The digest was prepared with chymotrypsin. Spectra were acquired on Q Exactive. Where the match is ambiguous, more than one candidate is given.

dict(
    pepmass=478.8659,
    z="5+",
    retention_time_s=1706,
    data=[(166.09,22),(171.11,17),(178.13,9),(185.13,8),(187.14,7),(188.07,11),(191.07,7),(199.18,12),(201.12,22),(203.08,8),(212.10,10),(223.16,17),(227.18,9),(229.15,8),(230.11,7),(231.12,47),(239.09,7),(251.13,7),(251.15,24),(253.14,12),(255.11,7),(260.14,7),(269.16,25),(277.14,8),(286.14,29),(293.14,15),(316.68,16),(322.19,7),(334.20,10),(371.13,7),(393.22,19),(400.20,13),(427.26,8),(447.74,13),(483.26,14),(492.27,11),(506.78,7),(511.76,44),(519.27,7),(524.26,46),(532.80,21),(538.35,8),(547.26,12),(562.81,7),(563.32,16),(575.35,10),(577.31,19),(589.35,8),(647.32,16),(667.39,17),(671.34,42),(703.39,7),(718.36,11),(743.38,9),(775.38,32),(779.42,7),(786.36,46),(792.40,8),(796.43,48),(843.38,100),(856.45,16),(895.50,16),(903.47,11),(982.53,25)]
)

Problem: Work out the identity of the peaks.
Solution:
269.16 → y2
538.35 → y4
667.39 → y5
334.20 → y5++
796.43 → y6
895.50 → y7
982.53 → y8
562.81 → y10++
400.20 → b4
547.26 → b5
775.38 → b7
903.47 → b8
577.31 → b10++
251.15 → y2-H2O
779.42 → y6-NH3
483.26 → y8-NH3++
511.76 → b9-H2O++
519.27 → a5
212.10 → internal AAS-H2O
230.11 → internal AAS

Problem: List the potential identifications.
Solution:
1. GADRFIDKHLIAASVEERIHL	near certain

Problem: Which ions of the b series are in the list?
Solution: b4, b5, b7, b8 and b10.

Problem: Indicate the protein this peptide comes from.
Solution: Putative Surface antigen D15 (NITMOv2_0725, A0A0K2G862), residues 306 to 326.

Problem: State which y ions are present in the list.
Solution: y2, y4, y5, y6, y7, y8 and y10.

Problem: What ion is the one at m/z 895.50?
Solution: It is y7 at m/z 895.50: the last 7 residues (VEERIHL), charge 1+.